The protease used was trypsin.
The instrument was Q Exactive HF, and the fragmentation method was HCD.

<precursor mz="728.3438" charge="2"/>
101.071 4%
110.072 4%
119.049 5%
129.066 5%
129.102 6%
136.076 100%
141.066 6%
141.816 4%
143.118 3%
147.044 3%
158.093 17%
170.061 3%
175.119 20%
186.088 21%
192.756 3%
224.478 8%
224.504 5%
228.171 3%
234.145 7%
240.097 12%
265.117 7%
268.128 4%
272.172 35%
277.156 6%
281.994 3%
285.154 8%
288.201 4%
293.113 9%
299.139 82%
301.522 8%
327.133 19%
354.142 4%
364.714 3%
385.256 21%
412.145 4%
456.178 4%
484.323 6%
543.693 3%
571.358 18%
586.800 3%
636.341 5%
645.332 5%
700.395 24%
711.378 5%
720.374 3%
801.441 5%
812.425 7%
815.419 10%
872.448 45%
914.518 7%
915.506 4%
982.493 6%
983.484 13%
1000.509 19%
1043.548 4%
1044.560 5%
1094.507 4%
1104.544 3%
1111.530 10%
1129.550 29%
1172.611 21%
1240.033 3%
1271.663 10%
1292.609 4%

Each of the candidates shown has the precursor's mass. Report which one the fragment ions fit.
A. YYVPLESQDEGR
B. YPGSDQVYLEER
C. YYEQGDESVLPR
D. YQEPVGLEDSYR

Candidate C, YYEQGDESVLPR. Matched b and y ions per candidate: 5 for A, 2 for B, 13 for C and 2 for D.

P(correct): 99%
Explained peaks: 101.071 [Q immonium]; 136.076 [Y immonium]; 158.093 [y1-NH3]; 175.119 [y1]; 265.117 [int. YE-CO]; 272.172 [y2]; 293.113 [int. YE]; 299.139 [a2]; 327.133 [b2]; 385.256 [y3]; 456.178 [b3]; 484.323 [y4]; 571.358 [y5]; 700.395 [y6]; 815.419 [y7]; 872.448 [y8]; 982.493 [y9-H2O]; 983.484 [y9-NH3]; 1000.509 [y9]; 1111.530 [y10-H2O]; 1129.550 [y10]; 1292.609 [y11]
Further peaks fit a co-eluting peptide: NAVEEIRPWQSK, charge 2, m/z 728.88; its peaks: 186.088 [b2]; 234.145 [y2]; 285.154 [b3]; 645.332 [y5]; 801.441 [y6]; 812.425 [b7]; 914.518 [y7]; 1172.611 [y9]